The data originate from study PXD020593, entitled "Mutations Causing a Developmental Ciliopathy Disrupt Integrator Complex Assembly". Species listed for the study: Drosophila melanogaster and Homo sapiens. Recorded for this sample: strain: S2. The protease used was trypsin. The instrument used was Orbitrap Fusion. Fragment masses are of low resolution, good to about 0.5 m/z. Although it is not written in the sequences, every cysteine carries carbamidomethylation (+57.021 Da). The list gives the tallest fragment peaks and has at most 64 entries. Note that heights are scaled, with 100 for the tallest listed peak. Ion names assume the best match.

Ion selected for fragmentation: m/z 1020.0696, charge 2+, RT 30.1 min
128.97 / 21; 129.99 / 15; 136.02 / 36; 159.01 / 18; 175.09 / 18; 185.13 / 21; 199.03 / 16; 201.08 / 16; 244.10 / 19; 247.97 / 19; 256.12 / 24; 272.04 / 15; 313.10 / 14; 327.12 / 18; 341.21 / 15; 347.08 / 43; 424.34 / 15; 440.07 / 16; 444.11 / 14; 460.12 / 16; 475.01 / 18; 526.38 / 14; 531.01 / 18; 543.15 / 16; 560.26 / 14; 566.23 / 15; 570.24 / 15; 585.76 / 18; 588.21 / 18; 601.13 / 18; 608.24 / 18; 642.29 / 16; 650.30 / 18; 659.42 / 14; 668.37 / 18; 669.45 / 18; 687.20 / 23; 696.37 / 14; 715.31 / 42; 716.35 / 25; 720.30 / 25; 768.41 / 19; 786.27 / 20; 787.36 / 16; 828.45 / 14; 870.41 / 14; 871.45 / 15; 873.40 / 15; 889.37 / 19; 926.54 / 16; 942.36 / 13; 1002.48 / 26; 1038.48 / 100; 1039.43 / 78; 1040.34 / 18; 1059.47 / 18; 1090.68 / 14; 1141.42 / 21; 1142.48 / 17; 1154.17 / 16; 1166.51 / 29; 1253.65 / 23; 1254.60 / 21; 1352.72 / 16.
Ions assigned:
175.09: y1
247.97: b2
341.21: y3-H2O
347.08: b3
460.12: b4
531.01: b5
560.26: a6
570.24: b6-H2O
588.21: b6
687.20: b7
715.31: y7
716.35: y7 isotope
786.27: b8
828.45: y8
873.40: b9
1038.48: y10
1039.43: y10 isotope
1166.51: y11
1253.65: y12
1254.60: y12 isotope
1352.72: y13
ID: SCVIAGVVSQPILPTASALR (99%)
Mods: only the fixed ones
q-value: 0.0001
From protein: E3 ubiquitin-protein ligase Ufd4 (Ufd4, Q9VL06)
Residues: 785-804
Organism: Drosophila melanogaster